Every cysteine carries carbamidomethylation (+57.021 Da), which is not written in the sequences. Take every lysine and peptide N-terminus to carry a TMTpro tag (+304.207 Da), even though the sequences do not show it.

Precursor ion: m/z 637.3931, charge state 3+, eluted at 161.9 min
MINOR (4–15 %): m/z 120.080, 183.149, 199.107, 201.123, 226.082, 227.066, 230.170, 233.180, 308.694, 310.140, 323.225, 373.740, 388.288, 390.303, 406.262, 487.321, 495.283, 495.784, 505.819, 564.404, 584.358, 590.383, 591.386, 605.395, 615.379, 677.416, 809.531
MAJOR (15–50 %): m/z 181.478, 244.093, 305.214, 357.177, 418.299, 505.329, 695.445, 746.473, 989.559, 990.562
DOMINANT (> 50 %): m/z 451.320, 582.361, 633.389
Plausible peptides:
* LSQIQDILLMK: 0.99
Error: +0.4 ppm; Share of listed intensity explained: 69%; Bond coverage: 8 of 10
Assigned peaks:
- int. QD, 244.093
- tag ion, 305.214
- int. IQD, 357.177
- a1, 390.303
- b1, 418.299
- y1, 451.320
- b2-H2O, 487.321
- b2, 505.329
- y2, 582.361
- a3, 605.395
- b3-H2O, 615.379
- b3, 633.389
- y3, 695.445
- b4, 746.473
- b6, 989.559
- b6 isotope, 990.562

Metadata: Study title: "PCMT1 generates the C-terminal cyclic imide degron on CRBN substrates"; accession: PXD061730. Organisms in this study: Homo sapiens and Mus musculus. Urea lysis, reduction and alkylation, methanol-chloroform precipitation, Lys-C/trypsin digestion, TMTpro 16-plex labelling, high-pH reverse-phase fractionation into 20 pooled fractions, LC-MS/MS on an Orbitrap Eclipse. Conditions of this sample: run type: fraction series; material: hippocampus; tmt channels: wild type and Crbn knockout mice (4 each); fraction: 10. Proteolysis was carried out with trypsin. Spectra from Orbitrap Eclipse, fragmentation method HCD.